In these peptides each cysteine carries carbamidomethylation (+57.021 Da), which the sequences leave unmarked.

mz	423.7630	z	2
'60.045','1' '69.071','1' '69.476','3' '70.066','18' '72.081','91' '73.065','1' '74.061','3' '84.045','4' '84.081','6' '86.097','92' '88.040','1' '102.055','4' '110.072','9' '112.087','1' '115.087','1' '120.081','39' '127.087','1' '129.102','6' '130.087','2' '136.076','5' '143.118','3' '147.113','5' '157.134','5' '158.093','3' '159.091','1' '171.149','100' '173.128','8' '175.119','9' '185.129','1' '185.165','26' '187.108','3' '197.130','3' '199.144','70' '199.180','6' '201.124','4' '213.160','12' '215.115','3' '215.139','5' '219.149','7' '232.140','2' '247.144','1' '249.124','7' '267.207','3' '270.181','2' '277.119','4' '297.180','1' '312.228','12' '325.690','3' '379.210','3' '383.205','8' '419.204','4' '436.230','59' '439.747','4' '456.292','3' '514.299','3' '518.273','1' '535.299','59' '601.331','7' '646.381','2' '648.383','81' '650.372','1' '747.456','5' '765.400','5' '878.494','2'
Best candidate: VVIVGFGR [0.99]
Modified residues: none
Elemental formula: C40H67N11O9
Calculated monoisotopic mass: 845.5123 Da
Precursor error: -1.0 ppm
Intensity explained: 80%
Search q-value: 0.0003
Neutral mass: 845.511 Da
Matched peaks:
72.081,imm. V
86.097,imm. L/I
112.087,imm. R-NH3
120.081,imm. F
158.093,y(1)-NH3
171.149,a(2)
175.119,y(1)
185.165,int. VI-CO
199.144,b(2)
213.160,int. VI
215.115,y(2)-NH3
232.140,y(2)
270.181,int. IVG
312.228,b(3)
379.210,y(3)
419.204,y(4)-NH3
436.230,y(4)
518.273,y(5)-NH3
535.299,y(5)
648.383,y(6)
747.456,y(7)

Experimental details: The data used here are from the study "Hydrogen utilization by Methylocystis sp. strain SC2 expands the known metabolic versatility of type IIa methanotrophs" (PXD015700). Source organism: Methylocystis hydrogenophila. Sample conditions: strain: SC2; material: cells. Protease for the digest: trypsin. For these measurements the instrument was Q Exactive.